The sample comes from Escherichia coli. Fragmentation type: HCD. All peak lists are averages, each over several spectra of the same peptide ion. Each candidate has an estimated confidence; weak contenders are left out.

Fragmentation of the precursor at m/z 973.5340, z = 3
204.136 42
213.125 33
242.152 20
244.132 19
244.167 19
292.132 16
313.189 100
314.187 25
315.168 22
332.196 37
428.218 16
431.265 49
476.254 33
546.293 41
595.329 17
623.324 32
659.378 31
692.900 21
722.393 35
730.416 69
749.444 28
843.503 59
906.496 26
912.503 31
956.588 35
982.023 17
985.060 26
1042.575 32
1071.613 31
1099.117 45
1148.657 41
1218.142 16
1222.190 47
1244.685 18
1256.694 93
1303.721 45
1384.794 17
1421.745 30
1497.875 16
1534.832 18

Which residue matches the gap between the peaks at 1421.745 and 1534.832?
That is a gap of 113.087, so it matches leucine or isoleucine (L/I) (residue mass 113.084).

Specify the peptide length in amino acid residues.
It has 26 residues.

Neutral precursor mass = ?
Using (m/z − 1.00728) × 3, the mass is 2917.580 Da.

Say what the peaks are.
y2	204.136
y3	332.196
y4	431.265
y5	546.293
y6	659.378
y7	730.416
y8	843.503
y9	956.588
y10	1071.613
y12	1256.694
y13	1384.794
y13²⁺	692.900
y14	1497.875
y14²⁺	749.444
y18²⁺	985.060
y19²⁺	1042.575
y20²⁺	1099.117
y21²⁺	1148.657
y22²⁺	1222.190
y23²⁺	1303.721
b3	313.189
b4	476.254
b5	623.324
b6	722.393
b12	1421.745
b13	1534.832
b17²⁺	982.023
b22²⁺	1244.685
y3-H2O	314.187
y3-NH3	315.168
y17-NH3²⁺	912.503
a5	595.329
internal LQ	242.152
internal DK	244.132
internal QY	292.132

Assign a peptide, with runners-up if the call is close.
ALQYFVIDKIDDLKGQDIIALDVQGK
Chance of being right: 99%

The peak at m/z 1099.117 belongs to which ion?
m/z 1099.117 corresponds to y20²⁺, i.e. the last 20 residues (IDKIDDLKGQDIIALDVQGK), charge 2+.